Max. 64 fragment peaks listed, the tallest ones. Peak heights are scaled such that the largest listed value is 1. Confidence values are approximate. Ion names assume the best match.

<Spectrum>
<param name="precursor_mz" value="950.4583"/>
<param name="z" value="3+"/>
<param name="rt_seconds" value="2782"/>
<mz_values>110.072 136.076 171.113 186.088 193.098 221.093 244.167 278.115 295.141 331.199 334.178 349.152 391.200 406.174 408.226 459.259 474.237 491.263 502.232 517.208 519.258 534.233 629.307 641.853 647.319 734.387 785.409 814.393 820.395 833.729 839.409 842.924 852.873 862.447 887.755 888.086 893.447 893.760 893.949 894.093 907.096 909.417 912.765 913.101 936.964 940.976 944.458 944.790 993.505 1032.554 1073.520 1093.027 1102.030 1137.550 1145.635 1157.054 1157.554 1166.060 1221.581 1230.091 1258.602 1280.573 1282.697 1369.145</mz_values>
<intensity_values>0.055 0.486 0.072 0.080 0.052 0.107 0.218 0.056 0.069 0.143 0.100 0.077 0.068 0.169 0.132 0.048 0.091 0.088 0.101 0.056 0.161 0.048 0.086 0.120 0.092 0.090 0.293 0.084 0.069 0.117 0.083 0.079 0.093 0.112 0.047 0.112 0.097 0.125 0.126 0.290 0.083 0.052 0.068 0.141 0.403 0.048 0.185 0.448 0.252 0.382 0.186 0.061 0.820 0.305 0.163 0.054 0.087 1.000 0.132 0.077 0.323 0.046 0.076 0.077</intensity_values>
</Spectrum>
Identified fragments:
- y2, 244.167
- y3, 331.199
- y4, 459.259
- y6, 734.387
- y7, 862.447
- y9, 1032.554
- y10, 1145.635
- y11, 1282.697
- y11++, 641.853
- y14++, 785.409
- y15++, 842.924
- y16++, 893.447
- y17++, 936.964
- y18++, 993.505
- y19++, 1073.520
- y20++, 1102.030
- y21++, 1137.550
- y22++, 1166.060
- y23++, 1230.091
- y24++, 1258.602
- y24+++, 839.409
- y25+++, 893.760
- y26+++, 912.765
- b2, 171.113
- b3, 334.178
- b4, 391.200
- b5, 519.258
- b7, 647.319
- b13, 1280.573
- b17++, 852.873
- b18++, 909.417
- y20-H2O++, 1093.027
- y22-H2O++, 1157.054
- y22-NH3++, 1157.554
- y23-NH3++, 1221.581
- b5-NH3, 502.232
- b7-H2O, 629.307
- a5, 491.263
- prec-H2O+++, 944.458
- prec-NH3+++, 944.790
- int. GQ, 186.088
- int. GY-CO, 193.098
- int. GY, 221.093
- int. GYG, 278.115
- int. YGQ, 349.152
- int. GYGQ, 406.174
- imm H, 110.072
- imm Y, 136.076
- y16++ M+1, 893.949
- y25+++ M+1, 894.093
- y26+++ M+1, 913.101
Match: IGYGQGAGC[+57.0215]LSTDTGEHLGLQFQQSPK, very high, 99%
Mods: carbamidomethylation on C9; Elemental formula: C122H189N35O42S; Theoretical neutral mass: 2848.3450 Da; Precursor mass error: +2.8 ppm; Share of listed intensity explained: 90%; Backbone bonds with an ion: 21 of 26; Taxon: Homo sapiens; Precursor neutral mass: 2848.353 Da; Order not fixed by the main ion series: T14-E16, G19-L20, F22-Q23, P26-K27

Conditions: The origin of the sample is Homo sapiens. Sample details: clinical group: histologically normal; time: adult; material: heart; extract: basic reversed-phase peptide fractionation; method: basic reversed-phase fractionation, LTQ Orbitrap Velos; fraction: 25. Fragmented using HCD.